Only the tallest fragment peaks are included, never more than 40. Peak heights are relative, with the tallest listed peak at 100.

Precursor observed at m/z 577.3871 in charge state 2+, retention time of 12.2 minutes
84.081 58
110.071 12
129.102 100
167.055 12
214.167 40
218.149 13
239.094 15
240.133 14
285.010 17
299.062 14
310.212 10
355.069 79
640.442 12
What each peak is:
84.08,immonium K-NH3
129.10,y1-H2O
218.15,y2
240.13,b2-H2O
640.44,y6
Sequences that fit:
- KEKKPVLIAK [60%]
Precursor neutral mass: 1152.760 Da

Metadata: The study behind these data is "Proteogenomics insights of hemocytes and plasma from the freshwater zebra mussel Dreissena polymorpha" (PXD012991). The biological material was derived from Dreissena polymorpha. Protease used: trypsin. Instrument used: Q Exactive.